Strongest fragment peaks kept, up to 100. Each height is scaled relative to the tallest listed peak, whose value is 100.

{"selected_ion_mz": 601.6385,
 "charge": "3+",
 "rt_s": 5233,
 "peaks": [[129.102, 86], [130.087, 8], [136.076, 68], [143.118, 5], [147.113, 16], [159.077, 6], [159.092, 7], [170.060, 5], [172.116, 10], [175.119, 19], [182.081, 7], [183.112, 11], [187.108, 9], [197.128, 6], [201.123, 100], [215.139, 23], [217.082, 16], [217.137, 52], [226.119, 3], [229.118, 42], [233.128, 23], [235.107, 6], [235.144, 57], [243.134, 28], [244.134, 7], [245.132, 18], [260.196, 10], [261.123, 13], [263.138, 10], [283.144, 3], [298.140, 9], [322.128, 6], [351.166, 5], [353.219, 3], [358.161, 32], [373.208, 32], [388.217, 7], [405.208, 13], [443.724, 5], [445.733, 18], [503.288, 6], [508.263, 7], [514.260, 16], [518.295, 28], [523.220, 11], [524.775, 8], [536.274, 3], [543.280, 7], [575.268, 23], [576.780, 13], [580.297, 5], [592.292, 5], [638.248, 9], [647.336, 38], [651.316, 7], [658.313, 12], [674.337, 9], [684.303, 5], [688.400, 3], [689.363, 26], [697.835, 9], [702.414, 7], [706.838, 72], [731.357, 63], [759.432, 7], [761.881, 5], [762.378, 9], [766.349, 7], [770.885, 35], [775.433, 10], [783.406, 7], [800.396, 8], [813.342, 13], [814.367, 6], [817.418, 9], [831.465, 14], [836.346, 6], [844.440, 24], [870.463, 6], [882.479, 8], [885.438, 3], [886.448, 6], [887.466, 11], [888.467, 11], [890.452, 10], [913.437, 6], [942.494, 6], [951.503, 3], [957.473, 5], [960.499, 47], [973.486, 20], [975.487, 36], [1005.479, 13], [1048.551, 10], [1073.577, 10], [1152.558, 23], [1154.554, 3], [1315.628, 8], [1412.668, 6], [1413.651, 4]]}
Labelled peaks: 136.076 (Y immonium); 175.119 (y1); 235.144 (a2); 245.132 (b2-18); 263.138 (b2); 388.217 (y6^2); 405.208 (y3); 445.733 (y7^2); 514.260 (y12^3); 518.295 (y4); 523.220 (int. PYFD); 576.780 (y9^2); 638.248 (int. PYFDD); 647.336 (y5); 658.313 (y10^2); 697.835 (y11-18^2); 706.838 (y11^2); 761.881 (y12-18^2); 762.378 (y12-17^2); 770.885 (y12^2); 775.433 (y6); 890.452 (y7); 913.437 (b7); 1005.479 (y8); 1152.558 (y9); 1315.628 (y10); 1412.668 (y11)
Best candidate: YVKPYFDDKELTER
Confidence: confident
Modifications: none | Error: +2.8 ppm | Share of listed intensity explained: 34% | Backbone bonds with an ion: 11 of 13 | Source protein: Dedicator of cytokinesis protein 11 (DOCK11, Q5JSL3) | Position in protein: 1837-1850 | Taxon: Homo sapiens

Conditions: organism=Homo sapiens. Recorded for this sample: material: peripheral blood mononuclear cell nuclear extract; treatment: none (nuclear proteome); extract: nuclear extract, FASP digest; method: label-free, SAX fractionation; fraction: SAX pH 6. How were the ions fragmented? By HCD.